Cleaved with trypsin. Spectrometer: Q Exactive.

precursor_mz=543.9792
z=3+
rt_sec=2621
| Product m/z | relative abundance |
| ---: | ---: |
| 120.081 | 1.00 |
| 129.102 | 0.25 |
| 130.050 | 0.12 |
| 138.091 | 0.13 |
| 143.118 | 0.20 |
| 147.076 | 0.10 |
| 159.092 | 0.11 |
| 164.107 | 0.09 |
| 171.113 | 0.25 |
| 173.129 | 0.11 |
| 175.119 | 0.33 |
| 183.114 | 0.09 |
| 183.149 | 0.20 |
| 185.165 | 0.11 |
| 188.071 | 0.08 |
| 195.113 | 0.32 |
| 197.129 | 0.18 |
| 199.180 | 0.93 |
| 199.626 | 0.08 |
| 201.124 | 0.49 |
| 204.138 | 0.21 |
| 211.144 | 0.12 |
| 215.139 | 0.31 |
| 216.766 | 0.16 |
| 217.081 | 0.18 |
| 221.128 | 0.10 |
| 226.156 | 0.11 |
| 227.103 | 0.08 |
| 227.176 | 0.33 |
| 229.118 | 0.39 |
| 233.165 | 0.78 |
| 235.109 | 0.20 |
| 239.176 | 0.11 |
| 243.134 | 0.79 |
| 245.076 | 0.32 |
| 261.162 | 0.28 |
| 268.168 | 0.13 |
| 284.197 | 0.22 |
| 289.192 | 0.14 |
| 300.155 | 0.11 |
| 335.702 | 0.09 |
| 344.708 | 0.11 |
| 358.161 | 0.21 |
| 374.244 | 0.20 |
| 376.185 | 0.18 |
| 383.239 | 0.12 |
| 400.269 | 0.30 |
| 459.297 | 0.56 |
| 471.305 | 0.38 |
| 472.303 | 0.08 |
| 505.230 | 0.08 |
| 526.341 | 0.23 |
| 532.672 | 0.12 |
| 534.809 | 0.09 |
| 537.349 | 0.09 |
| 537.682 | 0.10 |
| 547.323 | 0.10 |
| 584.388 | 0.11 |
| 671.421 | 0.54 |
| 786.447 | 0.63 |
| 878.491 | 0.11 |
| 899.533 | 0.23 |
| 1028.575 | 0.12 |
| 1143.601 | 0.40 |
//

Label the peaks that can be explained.
m/z 175.119: y(1) +R
m/z 400.269: y(3) +PK
m/z 471.305: y(4) +A
m/z 584.388: y(5) +I
m/z 671.421: y(6) +S
m/z 786.447: y(7) +D
m/z 899.533: y(8) +I
m/z 1028.575: y(9) +E
m/z 1143.601: y(10) +D
m/z 227.176: b(2) +II
m/z 374.244: b(3) +F
m/z 383.239: y(3)-NH3
m/z 199.180: a(2)
m/z 358.161: internal-IDE
m/z 376.185: internal-FID
m/z 505.230: internal-FIDE
m/z 120.081: immonium F

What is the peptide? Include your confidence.
IIFIDEIDSIAPKR, confident, 99%

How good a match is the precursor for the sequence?
The m/z should be 543.9785 in theory, so the error is +1.2 ppm.

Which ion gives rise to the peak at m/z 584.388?
The m/z 584.388 peak is y(5), meaning the last 5 residues (IAPKR), charge 1+.

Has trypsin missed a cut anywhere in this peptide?
1; cleavage was missed after K13.

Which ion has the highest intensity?
For m/z 120.081, the assignment is immonium F: the immonium ion of phenylalanine.